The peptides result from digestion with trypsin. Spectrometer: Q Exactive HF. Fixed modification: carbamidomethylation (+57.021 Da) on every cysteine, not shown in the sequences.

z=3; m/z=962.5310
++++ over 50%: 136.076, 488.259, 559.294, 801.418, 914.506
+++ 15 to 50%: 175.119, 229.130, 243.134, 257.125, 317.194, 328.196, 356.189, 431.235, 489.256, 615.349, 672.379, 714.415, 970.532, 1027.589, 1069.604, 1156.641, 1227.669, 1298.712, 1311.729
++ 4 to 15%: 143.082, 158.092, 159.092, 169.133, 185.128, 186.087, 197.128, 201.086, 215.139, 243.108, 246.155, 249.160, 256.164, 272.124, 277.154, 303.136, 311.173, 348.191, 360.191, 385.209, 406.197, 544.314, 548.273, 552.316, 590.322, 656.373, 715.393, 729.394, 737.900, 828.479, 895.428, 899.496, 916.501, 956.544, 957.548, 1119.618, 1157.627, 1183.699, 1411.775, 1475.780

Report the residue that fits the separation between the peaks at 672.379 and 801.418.
The interval measures 129.039 and matches glutamate (E), residue mass 129.043.

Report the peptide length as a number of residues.
Length: 29 residues.

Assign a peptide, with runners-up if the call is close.
VGAGAPVYLAAVLEYLAAEILELAGNAAR (near certain, 99%)

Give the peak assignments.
{"immonium Y": 136.076, "y5": 488.259, "y9": 914.506, "y6": 559.294, "y8": 801.418, "y7": 672.379, "y1": 175.119, "internal NAA": 257.125, "b5": 356.189, "y10": 1027.589, "internal LE": 243.134, "y13": 1298.712, "a5": 328.196, "y12": 1227.669, "b14": 1311.729, "b11": 970.532, "y3": 317.194, "b12": 1069.604, "y11": 1156.641, "y4": 431.235, "y2-NH3": 229.130, "internal PVYLAA": 615.349, "internal PVY": 360.191, "y2": 246.155, "internal YL": 277.154, "internal AE": 201.086, "b10": 899.496, "internal YLA": 348.191, "internal NA": 186.087, "b7": 552.316, "internal PV": 197.128, "internal LE-CO": 215.139, "y14": 1411.775, "internal AAE": 272.124, "internal AGN": 243.108, "y1-NH3": 158.092, "internal LAAE": 385.209, "internal LEY": 406.197, "internal PVYLA": 544.314, "internal PV-CO": 169.133, "internal YL-CO": 249.160, "internal LA": 185.128, "internal AA": 143.082, "internal LAA": 256.164}

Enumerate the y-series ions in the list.
y1, y2, y3, y4, y5, y6, y7, y8, y9, y10, y11, y12, y13 and y14.

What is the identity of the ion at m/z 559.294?
The peak at m/z 559.294 is assigned to y6, which represents the last 6 residues (AGNAAR), charge 1+.

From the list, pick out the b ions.
b5, b7, b10, b11, b12 and b14.